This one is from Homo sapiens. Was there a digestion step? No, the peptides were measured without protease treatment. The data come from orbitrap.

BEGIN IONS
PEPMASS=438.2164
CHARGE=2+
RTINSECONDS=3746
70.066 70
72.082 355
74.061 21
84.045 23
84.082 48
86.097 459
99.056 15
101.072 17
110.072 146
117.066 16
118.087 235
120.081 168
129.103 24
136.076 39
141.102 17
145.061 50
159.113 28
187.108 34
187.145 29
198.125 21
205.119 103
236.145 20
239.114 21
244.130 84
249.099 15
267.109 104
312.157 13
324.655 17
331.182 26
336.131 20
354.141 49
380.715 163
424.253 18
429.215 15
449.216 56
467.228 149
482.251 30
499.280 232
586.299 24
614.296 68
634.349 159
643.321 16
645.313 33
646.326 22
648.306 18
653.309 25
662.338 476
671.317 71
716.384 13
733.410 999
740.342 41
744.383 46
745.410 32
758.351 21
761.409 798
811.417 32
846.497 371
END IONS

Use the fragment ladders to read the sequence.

Precursor neutral mass is 874.418 Da (m/z 438.2164, charge state 2+).

Start at 1.007 (a proton) and follow the b series from the N-terminus:
b2 267.109: +266.102 = perhaps E + H (order unknown)
b3 354.141: +87.032 = S
b4 467.228: +113.087 = L/I
b5 614.296: +147.068 = F
b6 671.317: +57.021 = G
b7 758.351: +87.034 = S
MH+ - H2O - last b ion: 99.06 = V

These steps get as far as [266.102]SLFGSV, leaving the gaps open. Leu and Ile weigh the same, so both are written L.

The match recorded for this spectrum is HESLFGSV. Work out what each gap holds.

266.102 Da is HE, whose residues add up to 266.102.
The whole peptide comes to 874.418 Da, against 874.418 measured.

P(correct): 99%
Peak assignments: imm. L/I 86.10; imm. V 72.08; y1+ 118.09; imm. F 120.08; b4+ 467.23; imm. H 110.07; b2+ 267.11; y2+ 205.12; y3-H2O+ 244.13; b6+ 671.32; b5+ 614.30; b4-H2O+ 449.22; b3+ 354.14; b7-H2O+ 740.34; y2-H2O+ 187.11; b6-H2O+ 653.31; a5+ 586.30; imm. E-H2O 84.05; b7+ 758.35; a2+ 239.11; b3-H2O+ 336.13; a6+ 643.32; prec-H2O++ 429.22; b2-H2O+ 249.10